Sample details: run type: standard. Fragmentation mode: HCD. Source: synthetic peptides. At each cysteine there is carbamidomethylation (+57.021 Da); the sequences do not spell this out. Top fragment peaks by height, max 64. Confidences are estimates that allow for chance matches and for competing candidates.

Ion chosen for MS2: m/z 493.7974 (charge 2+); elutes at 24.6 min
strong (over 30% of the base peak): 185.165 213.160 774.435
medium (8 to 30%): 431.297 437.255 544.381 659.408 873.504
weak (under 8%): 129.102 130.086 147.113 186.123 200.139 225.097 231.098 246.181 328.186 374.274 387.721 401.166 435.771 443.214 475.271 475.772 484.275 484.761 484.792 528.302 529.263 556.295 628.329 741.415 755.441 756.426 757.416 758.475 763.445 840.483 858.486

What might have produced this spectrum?
LVDDLGKVK (99%)

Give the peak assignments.
147.113: y1 +K | 246.181: y2 +V | 374.274: y3 +K | 431.297: y4 +G | 544.381: y5 +L | 659.408: y6 +D | 774.435: y7 +D | 387.721: y7++ | 873.504: y8 +V | 437.255: y8++ | 213.160: b2 +LV | 328.186: b3 +D | 443.214: b4 +D | 556.295: b5 +L | 741.415: b7 +GK | 840.483: b8 +V | 129.102: y1-H2O | 130.086: y1-NH3 | 756.426: y7-H2O | 185.165: a2 | 528.302: a5 | 484.792: precursor-H2O++ | 186.123: internal GK | 401.166: internal DDLG

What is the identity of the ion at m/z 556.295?
m/z 556.295 represents b5, namely the first 5 residues (LVDDL), charge 1+.

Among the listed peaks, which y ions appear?
y1, y2, y3, y4, y5, y6, y7 and y8.

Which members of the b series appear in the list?
b2, b3, b4, b5, b7 and b8.